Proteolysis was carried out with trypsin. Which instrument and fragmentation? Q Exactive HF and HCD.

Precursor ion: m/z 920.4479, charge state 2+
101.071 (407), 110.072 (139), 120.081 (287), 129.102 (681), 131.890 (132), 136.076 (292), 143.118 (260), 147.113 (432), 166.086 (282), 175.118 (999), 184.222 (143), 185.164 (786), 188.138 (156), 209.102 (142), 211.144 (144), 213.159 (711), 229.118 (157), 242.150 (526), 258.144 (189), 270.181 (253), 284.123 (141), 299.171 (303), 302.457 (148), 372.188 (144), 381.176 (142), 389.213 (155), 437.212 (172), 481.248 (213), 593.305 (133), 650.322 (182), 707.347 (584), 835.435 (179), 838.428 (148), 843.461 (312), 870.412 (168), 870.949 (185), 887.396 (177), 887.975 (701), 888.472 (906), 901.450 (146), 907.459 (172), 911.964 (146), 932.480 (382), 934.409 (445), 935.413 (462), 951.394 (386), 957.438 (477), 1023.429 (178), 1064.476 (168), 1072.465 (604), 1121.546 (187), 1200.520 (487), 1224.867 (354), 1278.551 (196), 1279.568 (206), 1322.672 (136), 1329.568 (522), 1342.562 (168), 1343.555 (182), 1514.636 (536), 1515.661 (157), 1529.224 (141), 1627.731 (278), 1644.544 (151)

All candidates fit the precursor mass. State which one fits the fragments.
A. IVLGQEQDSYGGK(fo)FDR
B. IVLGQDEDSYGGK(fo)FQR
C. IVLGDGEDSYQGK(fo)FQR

Best fit: A

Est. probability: 90%
Ion assignments:
* 175.118 = y1
* 185.164 = a2
* 213.159 = b2
* 1072.465 = y9
* 707.347 = y6
* 1514.636 = y13
* 1329.568 = y11
* 1200.520 = y10
* 957.438 = y8
* 101.071 = imm Q
* 299.171 = internal-LGQ
* 136.076 = imm Y
* 120.081 = imm F
* 1627.731 = y14
* 270.181 = internal-VLG
* 650.322 = y5
* 437.212 = y3
* 870.412 = y7
* 593.305 = y4